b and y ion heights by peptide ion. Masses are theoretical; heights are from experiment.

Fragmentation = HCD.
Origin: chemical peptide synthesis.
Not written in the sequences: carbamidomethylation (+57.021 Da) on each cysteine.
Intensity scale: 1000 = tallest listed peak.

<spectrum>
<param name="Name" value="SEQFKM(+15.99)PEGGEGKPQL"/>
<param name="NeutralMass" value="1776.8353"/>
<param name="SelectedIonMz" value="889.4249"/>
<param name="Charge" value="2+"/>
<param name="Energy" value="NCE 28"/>
<moz>217.082 260.160 345.140 357.213 485.308 492.209 542.330 579.777 620.304 643.824 717.358 759.848 767.339 781.388 785.415 823.878 914.458 993.435 1011.511 1158.546 1236.520 1286.641 1293.542 1421.637 1433.709</moz>
<rel_int>92 62 416 1000 55 260 89 20 116 76 57 16 297 44 120 44 38 64 649 152 59 57 26 182 20</rel_int>
<ion>"b2" "y2" "b3" "y3" "y4" "b4" "y5" "y11^2+" "b5" "y12^2+" "y13^2+" "b14^2+" "b6" "y14^2+" "y8" "b15^2+" "y9" "b8" "y10" "y11" "b11" "y12" "b12" "b13" "y13"</ion>
</spectrum>

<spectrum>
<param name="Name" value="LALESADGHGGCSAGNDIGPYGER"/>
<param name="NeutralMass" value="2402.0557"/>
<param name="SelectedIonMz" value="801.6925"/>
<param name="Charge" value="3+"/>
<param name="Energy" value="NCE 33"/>
<moz>175.119 185.128 298.213 304.162 311.153 339.664 361.183 427.255 514.287 524.246 621.299 628.272 678.321 692.302 791.405 806.836 823.852 852.363 894.432 906.432 909.877 945.395 951.453 988.911 1020.474 1053.432 1077.496 1109.974 1145.493 1148.533 1235.565 1255.537 1326.574 1395.596 1452.617 1509.639 1612.666</moz>
<rel_int>160 728 167 24 61 29 149 50 7 66 269 12 1000 8 397 15 75 98 17 125 53 60 11 147 61 107 212 73 54 64 72 13 14 32 57 150 15</rel_int>
<ion>"y1" "b2" "b3" "y2" "y5^2+" "y6^2+" "y3" "b4" "b5" "y4" "y5" "b13^2+" "y6" "b15^2+" "y7" "b17^2+" "y16^2+" "y17^2+" "b9" "y8" "y18^2+" "y19^2+" "b10" "y20^2+" "y9" "y21^2+" "y10" "y22^2+" "y23^2+" "y11" "y12" "b13" "b14" "y13" "y14" "y15" "b17"</ion>
</spectrum>

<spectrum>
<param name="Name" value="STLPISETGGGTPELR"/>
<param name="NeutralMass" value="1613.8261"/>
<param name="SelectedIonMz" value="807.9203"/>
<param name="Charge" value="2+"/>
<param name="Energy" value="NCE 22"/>
<moz>175.119 189.087 288.203 302.171 399.224 417.246 512.308 514.298 552.270 599.340 615.346 657.338 672.367 713.880 728.383 729.389 764.404 786.410 829.430 886.452 887.458 943.473 1000.495 1016.501 1101.542 1103.533 1198.595 1216.617 1313.670 1327.638 1426.754 1440.722</moz>
<rel_int>12 13 16 14 26 2 29 89 2 14 16 1000 21 157 17 41 3 85 16 8 94 6 6 49 28 120 2 20 155 4 4 3</rel_int>
<ion>"y1" "b2" "y2" "b3" "b4" "y3" "b5" "y4" "y11^2+" "b6" "y5" "y13^2+" "y6" "y14^2+" "b7" "y7" "y15^2+" "y8" "b8" "b9" "y9" "b10" "b11" "y10" "b12" "y11" "b13" "y12" "y13" "b14" "y14" "b15"</ion>
</spectrum>

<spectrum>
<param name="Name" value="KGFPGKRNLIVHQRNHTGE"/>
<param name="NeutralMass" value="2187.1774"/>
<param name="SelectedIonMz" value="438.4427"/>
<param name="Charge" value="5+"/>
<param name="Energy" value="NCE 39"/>
<moz>148.060 186.124 205.082 306.130 326.822 333.192 357.170 386.235 421.199 443.188 443.256 489.729 499.798 539.263 557.231 586.987 619.338 841.391 978.450 1077.518</moz>
<rel_int>1000 181 607 180 18 319 46 19 43 60 101 559 145 179 35 102 176 286 119 37</rel_int>
<ion>"y1" "b2" "y2" "y3" "y8^3+" "b3" "y6^2+" "b7^2+" "y7^2+" "y4" "b8^2+" "y8^2+" "b9^2+" "y9^2+" "y5" "y15^3+" "y16^3+" "y7" "y8" "y9"</ion>
</spectrum>

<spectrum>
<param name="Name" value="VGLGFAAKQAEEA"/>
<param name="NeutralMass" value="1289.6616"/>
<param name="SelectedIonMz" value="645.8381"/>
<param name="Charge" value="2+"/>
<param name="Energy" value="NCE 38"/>
<moz>157.097 219.098 270.181 327.203 474.271 545.308 547.236 616.345 675.331 744.440 746.368 817.405 872.499 943.536 964.473 1021.495 1072.579</moz>
<rel_int>1000 262 643 432 63 159 220 211 848 154 748 727 238 210 185 514 169</rel_int>
<ion>"b2" "y2" "b3" "b4" "b5" "b6" "y5" "b7" "y6" "b8" "y7" "y8" "b9" "b10" "y9" "y10" "b11"</ion>
</spectrum>